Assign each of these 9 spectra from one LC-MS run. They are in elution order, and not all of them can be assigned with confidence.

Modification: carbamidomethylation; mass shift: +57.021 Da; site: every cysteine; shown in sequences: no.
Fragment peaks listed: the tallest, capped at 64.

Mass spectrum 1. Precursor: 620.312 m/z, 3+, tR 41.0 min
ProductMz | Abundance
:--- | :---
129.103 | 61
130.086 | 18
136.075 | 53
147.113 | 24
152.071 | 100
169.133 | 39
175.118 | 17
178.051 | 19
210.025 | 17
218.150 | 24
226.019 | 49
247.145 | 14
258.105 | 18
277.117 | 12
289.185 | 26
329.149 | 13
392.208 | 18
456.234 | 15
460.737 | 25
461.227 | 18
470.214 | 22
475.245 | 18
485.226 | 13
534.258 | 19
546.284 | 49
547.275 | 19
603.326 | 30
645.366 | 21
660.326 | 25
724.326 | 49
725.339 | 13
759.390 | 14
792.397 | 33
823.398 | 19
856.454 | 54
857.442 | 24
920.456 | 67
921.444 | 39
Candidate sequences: {"KYGAHGTSHQFVAGEAAK": "90%"}
Mods: none; Chemical formula: C82H123N25O25; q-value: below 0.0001; Protein: Acetate kinase (ackA, Q04IC8); Location: 174-191; Taxon: Streptococcus pneumoniae; Neutral mass: 1857.914 Da
Annotation: 129.103 y1-H2O | 136.075 imm(Y) | 546.284 y6 | 921.444 b9-H2O | 289.185 y3 | 460.737 y9^2+ | 218.150 y2 | 147.113 y1 | 645.366 y7 | 534.258 b10^2+ | 475.245 y5 | 461.227 b9-H2O^2+ | 130.086 y1-NH3

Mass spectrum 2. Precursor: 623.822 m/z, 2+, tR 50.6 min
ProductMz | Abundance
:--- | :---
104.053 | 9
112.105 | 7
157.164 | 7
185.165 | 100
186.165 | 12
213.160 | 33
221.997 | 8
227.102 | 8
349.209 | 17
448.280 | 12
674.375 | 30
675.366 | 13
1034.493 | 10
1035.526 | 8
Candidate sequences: {"LVMDNPEVTTK": "90%"}
Mods: none; Chemical formula: C53H91N13O19S; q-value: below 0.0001; Protein: DNA gyrase subunit A (gyrA, P72524); Location: 194-204; Taxon: Streptococcus pneumoniae; Neutral mass: 1245.629 Da
Annotation: 185.165 a2 | 213.160 b2 | 674.375 y6 | 349.209 y3 | 448.280 y4 | 1034.493 y9 | 104.053 imm(M) | 227.102 internal PE

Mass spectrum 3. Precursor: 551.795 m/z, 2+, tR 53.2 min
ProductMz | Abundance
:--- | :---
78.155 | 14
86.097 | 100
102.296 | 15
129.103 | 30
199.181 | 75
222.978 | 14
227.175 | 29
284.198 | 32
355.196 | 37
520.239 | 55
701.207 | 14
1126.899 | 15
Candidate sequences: {"LLGVEAPEKM(+15.99)": "90%"}
Mods: oxidation on M10; Chemical formula: C48H83N11O16S; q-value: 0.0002; Protein: Arginine--tRNA ligase (argS, Q04I94); Location: 554-563; Taxon: Streptococcus pneumoniae; Neutral mass: 1101.575 Da
Annotation: 86.097 imm(L/I) | 199.181 a2 | 520.239 y4 | 355.196 internal PEK | 284.198 b3 | 227.175 b2

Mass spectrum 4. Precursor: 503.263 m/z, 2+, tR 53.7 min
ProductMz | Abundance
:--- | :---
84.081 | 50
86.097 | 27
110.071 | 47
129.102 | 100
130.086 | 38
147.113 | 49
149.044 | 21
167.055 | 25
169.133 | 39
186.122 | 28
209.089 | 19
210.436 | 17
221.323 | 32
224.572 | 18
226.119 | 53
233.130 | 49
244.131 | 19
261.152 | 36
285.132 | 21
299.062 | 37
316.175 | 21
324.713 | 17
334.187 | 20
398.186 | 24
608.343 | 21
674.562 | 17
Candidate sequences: {"M(+15.99)IHFSINK": "90%"}
Mods: oxidation on M1; Chemical formula: C45H72N12O12S; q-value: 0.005; Protein: Beta sliding clamp (dnaN, O06672); Location: 1-8; Taxon: Streptococcus pneumoniae; Neutral mass: 1004.511 Da
Annotation: 129.102 y1-H2O | 84.081 imm(K-NH3) | 147.113 y1 | 233.130 a2 | 110.071 imm(H) | 130.086 y1-NH3 | 261.152 y2 | 86.097 imm(L/I) | 398.186 b3 | 608.343 y5 | 334.187 b3-CH4SO | 244.131 y2-NH3

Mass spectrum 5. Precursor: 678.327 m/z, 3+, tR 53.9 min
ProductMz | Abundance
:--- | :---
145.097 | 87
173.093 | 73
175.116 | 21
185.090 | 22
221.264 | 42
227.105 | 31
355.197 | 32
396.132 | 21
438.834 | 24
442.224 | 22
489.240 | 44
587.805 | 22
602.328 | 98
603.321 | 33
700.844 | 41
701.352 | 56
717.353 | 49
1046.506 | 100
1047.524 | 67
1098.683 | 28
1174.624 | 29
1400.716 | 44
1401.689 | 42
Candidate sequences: {"TAEETTPEKSELDLANER": "90%"}
Mods: none; Chemical formula: C83H137N23O36; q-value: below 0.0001; Protein: Protein GrpE (grpE, Q04LY1); Location: 21-38; Taxon: Streptococcus pneumoniae; Neutral mass: 2031.959 Da
Annotation: 1046.506 y9 | 602.328 y5 | 145.097 a2 | 173.093 b2 | 717.353 y6 | 489.240 y4 | 1400.716 y12 | 700.844 y12^2+ | 355.197 internal PEK | 1174.624 y10 | 587.805 y10^2+ | 175.116 y1

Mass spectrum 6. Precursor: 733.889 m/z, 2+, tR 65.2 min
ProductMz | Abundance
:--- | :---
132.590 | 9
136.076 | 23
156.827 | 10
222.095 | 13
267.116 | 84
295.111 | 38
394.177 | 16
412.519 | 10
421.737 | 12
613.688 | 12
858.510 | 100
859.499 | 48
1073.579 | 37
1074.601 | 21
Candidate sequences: {"MYVSQPSLSISVR": "90%"}
Mods: none; Chemical formula: C64H107N17O20S; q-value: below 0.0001; Protein: Transcriptional regulator, LysR family protein (SPD_0818, A0A0H2ZM26); Location: 25-37; Taxon: Streptococcus pneumoniae; Neutral mass: 1465.763 Da
Annotation: 858.510 y8 | 267.116 a2 | 295.111 b2 | 1073.579 y10 | 136.076 imm(Y) | 394.177 b3

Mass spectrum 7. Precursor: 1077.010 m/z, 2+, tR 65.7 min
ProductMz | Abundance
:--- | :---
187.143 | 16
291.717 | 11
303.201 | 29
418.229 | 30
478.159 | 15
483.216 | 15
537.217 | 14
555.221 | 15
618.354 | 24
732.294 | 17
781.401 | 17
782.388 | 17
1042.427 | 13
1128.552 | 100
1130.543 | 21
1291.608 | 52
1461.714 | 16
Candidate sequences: {"ITDNM(+15.99)TGIYPSYYTVDGVK": "90%"}
Mods: oxidation on M5; Chemical formula: C96H145N21O33S; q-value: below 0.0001; Protein: Aminopeptidase (pepN, A0A0H2ZN13); Location: 94-112; Taxon: Streptococcus pneumoniae; Neutral mass: 2152.005 Da
Annotation: 1128.552 y10 | 1291.608 y11 | 418.229 y4 | 303.201 y3 | 618.354 y6 | 732.294 b7-NH3 | 781.401 y7 | 1461.714 y13 | 187.143 a2 | 478.159 internal TDNM(+15.99)

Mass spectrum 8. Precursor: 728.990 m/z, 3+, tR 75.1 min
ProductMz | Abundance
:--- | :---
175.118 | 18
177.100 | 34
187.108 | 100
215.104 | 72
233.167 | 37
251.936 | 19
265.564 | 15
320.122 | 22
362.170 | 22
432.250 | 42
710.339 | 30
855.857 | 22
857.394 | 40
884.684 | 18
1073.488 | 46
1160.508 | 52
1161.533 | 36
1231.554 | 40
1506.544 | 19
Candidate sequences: {"DVFLGFDCASSEFYDKER": "50%", "DVFIGFDCASSEFYDKER": "50%"}
I/L variants: identical fragment masses.
Neutral mass: 2183.948 Da
Annotation for the first candidate: 187.108 a2 | 215.104 b2 | 1160.508 y9 | 1073.488 y8 | 432.250 y3 | 1231.554 y10 | 710.339 y5 | 320.122 internal GFD | 855.857 y14^2+ | 362.170 b3 | 175.118 y1

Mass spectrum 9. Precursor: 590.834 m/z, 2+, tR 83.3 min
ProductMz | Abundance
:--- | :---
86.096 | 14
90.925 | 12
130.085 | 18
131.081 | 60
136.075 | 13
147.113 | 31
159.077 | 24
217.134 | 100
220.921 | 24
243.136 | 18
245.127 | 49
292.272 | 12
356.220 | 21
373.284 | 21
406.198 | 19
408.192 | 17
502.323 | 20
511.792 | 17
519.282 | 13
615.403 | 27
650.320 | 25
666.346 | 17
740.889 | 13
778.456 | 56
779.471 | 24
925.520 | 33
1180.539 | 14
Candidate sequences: {"SAPFYLELLK": "99%"}
Mods: none; Chemical formula: C58H89N11O15; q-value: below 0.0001; Protein: Cof family protein (SPD_1146, A0A0H2ZR06); Location: 182-191; Taxon: Streptococcus pneumoniae; Neutral mass: 1179.653 Da
Annotation: 217.134 internal PF-CO | 131.081 a2 | 778.456 y6 | 245.127 internal PF | 147.113 y1 | 615.403 y5 | 650.320 internal PFYLE | 159.077 b2 | 356.220 internal LEL | 373.284 y3 | 502.323 y4 | 406.198 internal YLE | 243.136 internal LE | 130.085 y1-NH3 | 511.792 y8^2+ | 408.192 internal PFY | 86.096 imm(L/I) | 519.282 internal YLEL | 136.075 imm(Y)

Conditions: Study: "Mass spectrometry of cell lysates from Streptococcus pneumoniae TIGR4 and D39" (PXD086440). The study's record names Streptococcus pneumoniae TIGR4 and Streptococcus pneumoniae D39. Protein digestion was performed with trypsin. Tandem mass spectra were obtained on Q Exactive HF.